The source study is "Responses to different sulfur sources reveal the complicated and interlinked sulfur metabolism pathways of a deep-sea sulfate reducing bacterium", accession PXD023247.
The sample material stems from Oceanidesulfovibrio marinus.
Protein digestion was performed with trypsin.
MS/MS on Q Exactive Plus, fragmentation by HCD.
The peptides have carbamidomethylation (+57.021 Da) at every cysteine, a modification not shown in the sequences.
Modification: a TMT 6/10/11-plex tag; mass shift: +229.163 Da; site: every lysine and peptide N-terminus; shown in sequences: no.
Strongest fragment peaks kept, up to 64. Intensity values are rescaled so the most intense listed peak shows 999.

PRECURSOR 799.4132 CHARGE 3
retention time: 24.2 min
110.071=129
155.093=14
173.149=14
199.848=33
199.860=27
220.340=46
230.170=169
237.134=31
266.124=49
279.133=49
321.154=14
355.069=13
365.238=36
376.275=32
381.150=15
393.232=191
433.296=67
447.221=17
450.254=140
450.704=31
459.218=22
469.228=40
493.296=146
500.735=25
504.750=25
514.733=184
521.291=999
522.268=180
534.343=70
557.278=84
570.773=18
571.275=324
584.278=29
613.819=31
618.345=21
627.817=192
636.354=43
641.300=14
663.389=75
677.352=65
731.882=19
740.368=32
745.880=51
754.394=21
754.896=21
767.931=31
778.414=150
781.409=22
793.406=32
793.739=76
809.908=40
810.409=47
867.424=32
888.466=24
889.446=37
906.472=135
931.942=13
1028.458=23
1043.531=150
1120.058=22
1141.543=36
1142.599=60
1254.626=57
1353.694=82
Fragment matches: 110.07 (immonium H), 230.17 (whole tag), 237.13 (int. VH), 266.12 (int. HQ), 321.15 (b4++), 376.28 (y1), 381.15 (int. HQD), 433.30 (y2), 447.22 (b2), 450.70 (b6++), 514.73 (b7++), 522.27 (y7++), 534.34 (y3), 571.28 (b8++), 584.28 (b3), 627.82 (b9++), 641.30 (b4), 663.39 (y4), 677.35 (b10++), 740.37 (b5), 745.88 (b11++), 778.41 (y5), 793.41 (prec-H2O+++), 793.74 (prec-NH3+++), 809.91 (b12++), 810.41 (b12++ iso1), 867.42 (b13++), 888.47 (y6-H2O), 889.45 (y6-NH3), 906.47 (y6), 931.94 (b14++), 1028.46 (b7), 1043.53 (y7), 1141.54 (b8), 1142.60 (y8), 1254.63 (b9), 1353.69 (b10)
Potential peptides:
* GCHGVCQLLVHQDETGK, confident
Modified residues: only the fixed ones